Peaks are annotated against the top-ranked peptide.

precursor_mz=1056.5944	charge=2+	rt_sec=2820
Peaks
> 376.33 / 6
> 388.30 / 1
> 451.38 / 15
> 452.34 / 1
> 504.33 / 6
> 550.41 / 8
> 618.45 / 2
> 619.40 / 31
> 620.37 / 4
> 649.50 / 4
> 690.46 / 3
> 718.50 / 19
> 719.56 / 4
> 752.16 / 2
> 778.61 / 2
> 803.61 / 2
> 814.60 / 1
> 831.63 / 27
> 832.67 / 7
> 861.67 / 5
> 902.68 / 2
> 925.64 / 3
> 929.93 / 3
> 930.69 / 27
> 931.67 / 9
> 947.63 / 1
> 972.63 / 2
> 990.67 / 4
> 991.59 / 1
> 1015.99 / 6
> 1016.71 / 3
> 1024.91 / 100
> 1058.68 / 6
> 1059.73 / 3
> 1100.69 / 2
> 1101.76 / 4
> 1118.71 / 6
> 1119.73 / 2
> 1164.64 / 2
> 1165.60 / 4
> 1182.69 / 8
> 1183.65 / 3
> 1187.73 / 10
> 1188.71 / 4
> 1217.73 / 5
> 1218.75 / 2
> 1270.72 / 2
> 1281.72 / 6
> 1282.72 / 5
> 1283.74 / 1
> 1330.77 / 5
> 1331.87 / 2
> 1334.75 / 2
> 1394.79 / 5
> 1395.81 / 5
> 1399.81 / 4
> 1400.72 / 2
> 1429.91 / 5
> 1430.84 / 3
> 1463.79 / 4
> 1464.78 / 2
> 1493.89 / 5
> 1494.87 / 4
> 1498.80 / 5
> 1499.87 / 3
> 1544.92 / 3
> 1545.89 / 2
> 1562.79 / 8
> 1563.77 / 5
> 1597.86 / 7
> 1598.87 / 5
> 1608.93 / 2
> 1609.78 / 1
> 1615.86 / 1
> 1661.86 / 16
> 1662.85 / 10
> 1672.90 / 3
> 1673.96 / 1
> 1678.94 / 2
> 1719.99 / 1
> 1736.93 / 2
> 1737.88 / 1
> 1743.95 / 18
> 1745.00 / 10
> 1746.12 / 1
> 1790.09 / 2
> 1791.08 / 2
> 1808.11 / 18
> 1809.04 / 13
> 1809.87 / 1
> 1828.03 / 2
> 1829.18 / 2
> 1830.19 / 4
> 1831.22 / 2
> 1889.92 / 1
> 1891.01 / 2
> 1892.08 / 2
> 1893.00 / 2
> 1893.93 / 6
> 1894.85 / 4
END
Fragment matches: {"b_1": 376.33, "y_1": 451.38, "y_1 13C": 452.34, "b_2": 504.33, "y_2": 550.41, "b_3": 619.40, "b_3 13C": 620.37, "y_3": 649.50, "a_4": 690.46, "b_4": 718.50, "b_4 13C": 719.56, "y_4": 778.61, "b_5": 831.63, "b_5 13C": 832.67, "y_5": 925.64, "b_6": 930.69, "b_6 13C": 931.67, "b_7": 1058.68, "b_7 13C": 1059.73, "y_7-NH3": 1165.60, "y_7": 1182.69, "y_7 13C": 1183.65, "b_8": 1187.73, "b_8 13C": 1188.71, "y_8": 1281.72, "y_8 13C": 1282.72, "b_9": 1334.75, "y_9": 1394.79, "y_9 13C": 1395.81, "b_10": 1463.79, "b_10 13C": 1464.78, "y_10": 1493.89, "y_10 13C": 1494.87, "b_11-H2O": 1544.92, "b_11": 1562.79, "b_11 13C": 1563.77, "y_11": 1608.93, "y_11 13C": 1609.78, "b_12": 1661.86, "b_12 13C": 1662.85, "y_12": 1736.93, "y_12 13C": 1737.88}
Ranking:
#1 [iTRAQ8plex]-AQDVLVQEM[Oxidation]EVVK[iTRAQ8plex] [99%]
Modified residues: an iTRAQ 8-plex tag on the N-terminus, oxidation on M9 and an iTRAQ 8-plex tag on K13
Elemental formula: C78[13C]14H158N22[15N]2O29S
Error: -0.7 ppm
Explained intensity: 50%
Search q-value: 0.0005

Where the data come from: The material is from Rattus rattus. Digestion: trypsin. Acquired on LTQ Orbitrap Velos with CID. The fragment scans are low resolution (about ±0.5 m/z).